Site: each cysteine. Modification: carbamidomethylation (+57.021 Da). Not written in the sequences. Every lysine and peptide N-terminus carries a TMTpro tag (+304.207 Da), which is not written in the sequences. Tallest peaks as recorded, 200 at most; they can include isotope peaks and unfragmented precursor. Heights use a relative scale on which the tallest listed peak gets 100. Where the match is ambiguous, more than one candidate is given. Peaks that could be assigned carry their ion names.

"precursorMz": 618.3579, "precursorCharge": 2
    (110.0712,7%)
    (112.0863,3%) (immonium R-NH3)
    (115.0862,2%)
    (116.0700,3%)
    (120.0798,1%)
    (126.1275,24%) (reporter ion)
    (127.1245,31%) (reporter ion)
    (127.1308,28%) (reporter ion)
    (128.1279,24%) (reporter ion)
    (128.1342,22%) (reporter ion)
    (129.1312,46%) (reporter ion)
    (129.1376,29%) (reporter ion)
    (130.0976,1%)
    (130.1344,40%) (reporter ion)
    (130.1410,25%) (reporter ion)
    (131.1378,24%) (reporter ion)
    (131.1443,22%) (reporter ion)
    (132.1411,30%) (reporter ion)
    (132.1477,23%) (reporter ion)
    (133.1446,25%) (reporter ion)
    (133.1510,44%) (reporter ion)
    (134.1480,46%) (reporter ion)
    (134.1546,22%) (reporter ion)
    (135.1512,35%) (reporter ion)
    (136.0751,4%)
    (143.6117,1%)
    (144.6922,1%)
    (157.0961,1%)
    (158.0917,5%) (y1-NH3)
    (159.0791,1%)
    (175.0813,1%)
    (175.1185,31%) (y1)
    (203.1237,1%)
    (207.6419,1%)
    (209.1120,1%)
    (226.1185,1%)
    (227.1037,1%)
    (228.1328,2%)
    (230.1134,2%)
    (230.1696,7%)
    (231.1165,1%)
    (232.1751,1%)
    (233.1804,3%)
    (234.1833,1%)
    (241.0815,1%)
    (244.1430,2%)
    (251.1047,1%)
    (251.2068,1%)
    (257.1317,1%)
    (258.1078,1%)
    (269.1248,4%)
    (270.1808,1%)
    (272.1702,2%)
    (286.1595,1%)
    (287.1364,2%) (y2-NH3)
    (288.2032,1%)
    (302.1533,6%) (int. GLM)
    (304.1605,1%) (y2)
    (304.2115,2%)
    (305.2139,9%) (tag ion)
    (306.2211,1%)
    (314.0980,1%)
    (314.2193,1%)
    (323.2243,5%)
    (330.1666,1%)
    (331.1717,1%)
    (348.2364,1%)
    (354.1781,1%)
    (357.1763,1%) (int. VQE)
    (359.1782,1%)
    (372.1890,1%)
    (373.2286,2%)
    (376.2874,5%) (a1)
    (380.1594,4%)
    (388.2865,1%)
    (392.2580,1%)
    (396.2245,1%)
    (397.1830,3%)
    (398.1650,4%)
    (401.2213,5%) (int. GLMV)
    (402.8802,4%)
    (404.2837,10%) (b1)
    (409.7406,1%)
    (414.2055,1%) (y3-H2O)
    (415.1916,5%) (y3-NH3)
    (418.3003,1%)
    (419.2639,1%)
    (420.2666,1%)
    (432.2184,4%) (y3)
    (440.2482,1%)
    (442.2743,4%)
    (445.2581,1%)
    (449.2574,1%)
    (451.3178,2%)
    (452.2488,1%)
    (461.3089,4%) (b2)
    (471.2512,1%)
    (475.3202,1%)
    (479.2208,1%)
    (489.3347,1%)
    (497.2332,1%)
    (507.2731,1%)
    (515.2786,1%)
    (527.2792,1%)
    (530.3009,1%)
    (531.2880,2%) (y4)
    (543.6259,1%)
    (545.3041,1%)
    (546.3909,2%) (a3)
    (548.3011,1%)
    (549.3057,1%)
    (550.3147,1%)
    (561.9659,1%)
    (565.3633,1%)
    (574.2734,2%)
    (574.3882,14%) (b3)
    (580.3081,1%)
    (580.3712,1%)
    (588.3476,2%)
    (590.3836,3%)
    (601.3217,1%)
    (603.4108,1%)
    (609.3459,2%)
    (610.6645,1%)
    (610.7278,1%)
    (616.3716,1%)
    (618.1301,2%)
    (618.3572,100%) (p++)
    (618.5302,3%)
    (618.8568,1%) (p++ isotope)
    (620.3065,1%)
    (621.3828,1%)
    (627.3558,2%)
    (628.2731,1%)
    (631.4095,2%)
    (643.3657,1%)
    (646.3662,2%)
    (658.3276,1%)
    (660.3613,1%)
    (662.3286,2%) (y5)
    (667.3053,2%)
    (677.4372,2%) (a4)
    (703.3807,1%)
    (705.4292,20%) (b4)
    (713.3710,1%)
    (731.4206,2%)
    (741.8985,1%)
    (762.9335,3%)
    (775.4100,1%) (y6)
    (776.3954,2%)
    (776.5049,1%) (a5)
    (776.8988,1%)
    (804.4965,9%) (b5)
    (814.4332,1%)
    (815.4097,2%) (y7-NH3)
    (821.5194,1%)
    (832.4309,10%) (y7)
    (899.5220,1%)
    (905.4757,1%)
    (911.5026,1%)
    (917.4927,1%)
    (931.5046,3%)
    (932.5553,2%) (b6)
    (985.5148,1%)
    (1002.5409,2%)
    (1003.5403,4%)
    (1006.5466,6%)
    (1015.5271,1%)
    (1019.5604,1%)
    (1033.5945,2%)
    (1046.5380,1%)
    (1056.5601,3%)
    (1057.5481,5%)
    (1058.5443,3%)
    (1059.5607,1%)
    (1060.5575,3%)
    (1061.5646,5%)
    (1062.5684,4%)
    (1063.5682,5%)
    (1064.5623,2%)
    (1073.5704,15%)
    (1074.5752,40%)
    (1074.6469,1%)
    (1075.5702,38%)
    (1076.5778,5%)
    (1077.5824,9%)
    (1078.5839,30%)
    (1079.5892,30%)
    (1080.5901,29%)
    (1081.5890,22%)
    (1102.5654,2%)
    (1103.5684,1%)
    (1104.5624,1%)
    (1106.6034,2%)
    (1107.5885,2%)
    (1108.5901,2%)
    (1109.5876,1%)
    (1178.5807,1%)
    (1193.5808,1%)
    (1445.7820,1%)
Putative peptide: VGLMVQER 99%
Formula: C47[13C]7H95N13[15N]2O15S | Calculated mass: 1234.7028 Da | Precursor error: -1.3 ppm | Intensity explained: 63% | Cleavages seen: 7 of 7 | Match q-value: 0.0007 | From protein: Alpha-aminoadipic semialdehyde dehydrogenase (ALDH7A1, P49419) | Residues: 282-289 | Neutral mass: 1234.701 Da | Order taken from the database: none

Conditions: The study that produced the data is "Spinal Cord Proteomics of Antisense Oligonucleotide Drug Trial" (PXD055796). The sample was sourced from Homo sapiens. Sample details: run type: fraction series; material: spinal cord tissue; extract: high-pH reversed-phase peptide fraction; fraction: 87. The protease used was trypsin. Mass spectrometer Orbitrap Astral, fragmentation HCD.